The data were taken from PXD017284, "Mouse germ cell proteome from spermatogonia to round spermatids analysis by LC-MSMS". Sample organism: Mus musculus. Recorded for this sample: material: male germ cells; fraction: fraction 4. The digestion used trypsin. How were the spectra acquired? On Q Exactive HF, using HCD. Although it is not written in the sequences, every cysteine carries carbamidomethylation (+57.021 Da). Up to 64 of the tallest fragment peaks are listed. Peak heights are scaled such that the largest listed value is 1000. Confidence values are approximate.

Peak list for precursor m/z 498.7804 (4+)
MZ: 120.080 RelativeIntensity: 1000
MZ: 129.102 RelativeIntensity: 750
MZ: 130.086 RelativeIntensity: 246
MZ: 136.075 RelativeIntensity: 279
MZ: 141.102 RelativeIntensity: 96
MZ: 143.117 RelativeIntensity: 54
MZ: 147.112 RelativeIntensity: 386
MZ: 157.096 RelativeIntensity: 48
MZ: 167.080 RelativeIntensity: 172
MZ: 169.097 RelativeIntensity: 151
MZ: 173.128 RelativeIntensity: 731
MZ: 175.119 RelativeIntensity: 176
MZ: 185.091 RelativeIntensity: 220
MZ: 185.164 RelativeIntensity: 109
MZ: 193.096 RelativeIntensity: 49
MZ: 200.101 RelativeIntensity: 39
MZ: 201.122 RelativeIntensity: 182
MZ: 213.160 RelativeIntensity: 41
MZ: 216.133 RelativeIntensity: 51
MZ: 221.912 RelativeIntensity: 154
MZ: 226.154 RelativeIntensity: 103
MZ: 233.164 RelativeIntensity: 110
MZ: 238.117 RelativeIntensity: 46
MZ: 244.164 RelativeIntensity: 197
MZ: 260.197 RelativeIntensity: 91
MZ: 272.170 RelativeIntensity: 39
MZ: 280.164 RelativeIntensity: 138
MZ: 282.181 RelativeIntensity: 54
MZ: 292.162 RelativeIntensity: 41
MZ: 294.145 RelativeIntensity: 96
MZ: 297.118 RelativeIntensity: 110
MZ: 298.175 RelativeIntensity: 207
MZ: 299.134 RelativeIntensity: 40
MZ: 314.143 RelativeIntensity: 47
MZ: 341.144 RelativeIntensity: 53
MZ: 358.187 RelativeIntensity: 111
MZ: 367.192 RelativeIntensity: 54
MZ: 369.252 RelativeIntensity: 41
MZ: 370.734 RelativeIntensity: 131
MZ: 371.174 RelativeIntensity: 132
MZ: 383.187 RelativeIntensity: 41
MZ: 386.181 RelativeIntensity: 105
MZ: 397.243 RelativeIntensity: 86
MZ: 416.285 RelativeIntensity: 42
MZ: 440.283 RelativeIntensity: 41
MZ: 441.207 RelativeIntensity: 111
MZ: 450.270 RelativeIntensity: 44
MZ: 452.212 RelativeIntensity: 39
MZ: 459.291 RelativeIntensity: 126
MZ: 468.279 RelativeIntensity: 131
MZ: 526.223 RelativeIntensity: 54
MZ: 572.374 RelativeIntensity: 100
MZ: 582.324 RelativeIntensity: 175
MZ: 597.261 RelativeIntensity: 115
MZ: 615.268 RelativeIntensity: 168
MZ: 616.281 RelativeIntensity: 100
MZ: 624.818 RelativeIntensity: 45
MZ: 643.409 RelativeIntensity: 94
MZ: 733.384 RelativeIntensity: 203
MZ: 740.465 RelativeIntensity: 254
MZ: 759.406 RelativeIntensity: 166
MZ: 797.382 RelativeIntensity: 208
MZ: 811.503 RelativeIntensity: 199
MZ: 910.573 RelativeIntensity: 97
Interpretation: QGQETAVAPSLVAPALSKPK
P(correct): 99%
Calculated mass: 1991.1051 Da
Precursor error: -6.3 ppm
Share of listed intensity explained: 40%
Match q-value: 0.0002
Source protein: Microtubule-associated protein RP/EB family member 1 (Mapre1, Q61166)
Position in protein: 131-150
Protein's organism: Mus musculus
Residues whose order the peaks leave open: Q1-Q3, E4-A6, V7-L11, S17-K18
Peak identities: y1-H2O = 129.102; y1 = 147.112; y7 = 740.465; y1-NH3 = 130.086; internal PSL = 298.175; y8 = 811.503; y2 = 244.164; b6 = 615.268; internal PSL-H2O = 280.164; internal PSLVA = 468.279; y7 2+ = 370.734; y4 = 459.291; b6-H2O = 597.261; b3-NH3 = 297.118; y2-H2O = 226.154; y5 = 572.374; y9 = 910.573; y6 = 643.409; y8-H2O 2+ = 397.243; b5-H2O = 526.223; internal PAL = 282.181; b3 = 314.143